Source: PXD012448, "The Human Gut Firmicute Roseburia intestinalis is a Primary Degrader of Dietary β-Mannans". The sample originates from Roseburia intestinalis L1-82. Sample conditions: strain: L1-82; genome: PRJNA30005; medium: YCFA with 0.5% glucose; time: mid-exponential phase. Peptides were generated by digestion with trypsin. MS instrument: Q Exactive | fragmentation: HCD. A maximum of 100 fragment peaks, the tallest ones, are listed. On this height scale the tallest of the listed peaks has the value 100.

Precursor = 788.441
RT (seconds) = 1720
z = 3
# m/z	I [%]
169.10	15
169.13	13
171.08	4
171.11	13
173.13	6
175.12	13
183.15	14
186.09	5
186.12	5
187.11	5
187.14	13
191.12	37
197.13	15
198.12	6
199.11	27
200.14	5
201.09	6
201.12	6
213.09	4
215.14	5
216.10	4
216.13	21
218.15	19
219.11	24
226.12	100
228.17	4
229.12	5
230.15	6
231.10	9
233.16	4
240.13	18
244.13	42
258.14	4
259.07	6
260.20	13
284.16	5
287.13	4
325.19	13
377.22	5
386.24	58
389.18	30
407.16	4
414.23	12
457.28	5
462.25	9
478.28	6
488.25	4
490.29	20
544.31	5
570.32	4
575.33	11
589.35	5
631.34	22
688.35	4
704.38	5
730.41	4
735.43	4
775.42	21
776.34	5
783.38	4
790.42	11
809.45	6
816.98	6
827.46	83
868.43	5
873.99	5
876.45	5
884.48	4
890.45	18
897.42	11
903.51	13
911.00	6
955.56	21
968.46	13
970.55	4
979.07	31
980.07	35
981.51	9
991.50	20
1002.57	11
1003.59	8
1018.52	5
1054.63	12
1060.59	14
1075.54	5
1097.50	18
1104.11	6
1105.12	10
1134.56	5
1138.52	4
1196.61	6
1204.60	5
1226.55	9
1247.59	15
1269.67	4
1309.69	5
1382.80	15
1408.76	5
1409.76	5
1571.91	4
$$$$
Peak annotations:
- 169.10: internal-AP
- 169.13: internal-PV-CO
- 187.11: internal-VS
- 187.14: internal-IT-CO
- 197.13: internal-PV
- 200.14: y2-H2O
- 201.12: y2-NH3
- 215.14: internal-IT
- 216.10: internal-TN
- 216.13: a2
- 218.15: y2
- 226.12: b2-H2O
- 228.17: internal-VK
- 240.13: internal-APA
- 244.13: b2
- 284.16: internal-PVS
- 325.19: internal-PIN
- 386.24: y4
- 389.18: b3-H2O
- 414.23: y9^2+
- 457.28: y5
- 462.25: internal-PINH
- 478.28: y10^2+
- 488.25: internal-YPIN
- 544.31: y6
- 575.33: internal-PINHI
- 631.34: y7
- 730.41: y8
- 809.45: y9-H2O
- 816.98: y16^2+
- 827.46: y9
- 868.43: b7
- 873.99: y17^2+
- 955.56: y10
- 970.55: y19-NH3^2+
- 979.07: y19^2+
- 981.51: b8
- 1054.63: y11
- 1060.59: y20^2+
- 1104.11: y21^2+
- 1196.61: b10
- 1309.69: b11
- 1382.80: y14
- 1408.76: b12
- 1409.76: b12 isotope
Peptide: [Carbamidomethyl]-VSYPINHITNIVKPVSSAPAAK (strong)
Mods: carbamidomethylation on the N-terminus
Elemental formula: C107H175N29O31
Monoisotopic mass: 2362.3009 Da
Matched intensity: 57%
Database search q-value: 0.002
Protein match: Phosphoenolpyruvate carboxykinase (ATP) (pckA, C7GDF5)
Protein positions: 328-349
Taxon: Roseburia intestinalis
Neutral mass: 2362.301 Da
Residues the ladder does not order: P4-I5, T9-N10, P19-A20, A21-K22